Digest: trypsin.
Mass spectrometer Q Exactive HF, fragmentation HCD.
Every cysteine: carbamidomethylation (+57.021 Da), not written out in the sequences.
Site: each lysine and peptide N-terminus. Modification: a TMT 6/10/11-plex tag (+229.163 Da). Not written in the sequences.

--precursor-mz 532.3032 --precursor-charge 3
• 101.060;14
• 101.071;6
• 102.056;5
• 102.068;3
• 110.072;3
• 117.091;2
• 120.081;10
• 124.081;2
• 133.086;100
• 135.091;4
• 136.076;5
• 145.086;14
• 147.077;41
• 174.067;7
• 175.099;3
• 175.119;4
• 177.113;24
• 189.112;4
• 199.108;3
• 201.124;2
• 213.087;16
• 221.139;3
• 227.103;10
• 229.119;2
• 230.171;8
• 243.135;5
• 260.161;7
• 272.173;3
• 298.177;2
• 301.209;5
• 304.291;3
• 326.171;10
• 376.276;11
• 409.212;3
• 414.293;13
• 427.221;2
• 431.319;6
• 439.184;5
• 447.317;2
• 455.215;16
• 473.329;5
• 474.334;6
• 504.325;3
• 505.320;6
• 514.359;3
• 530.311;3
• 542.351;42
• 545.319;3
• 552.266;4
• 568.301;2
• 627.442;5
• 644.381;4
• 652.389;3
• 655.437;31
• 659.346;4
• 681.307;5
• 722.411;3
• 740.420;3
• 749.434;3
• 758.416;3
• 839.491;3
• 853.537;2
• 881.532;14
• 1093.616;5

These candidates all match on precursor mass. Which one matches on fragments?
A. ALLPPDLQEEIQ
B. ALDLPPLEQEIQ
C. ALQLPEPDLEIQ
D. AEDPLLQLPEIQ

ALQLPEPDLEIQ (C). The counts of b and y ions that match are 4 for A, 4 for B, 8 for C and 3 for D.

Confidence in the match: 0.99
Marked peaks: imm. Q 101.071, imm. E 102.056, y1+ 147.077, intact tag 230.171, y2-NH3+ 243.135, y2+ 260.161, b1+ 301.209, int. PDL 326.171, b2+ 414.293, int. PEPD 439.184, int. EPDL 455.215, a3+ 514.359, b3+ 542.351, int. PEPDL 552.266, int. PDLEI 568.301, a4+ 627.442, b4+ 655.437, int. PEPDLE 681.307, a6+ 853.537, b6+ 881.532, b8+ 1093.616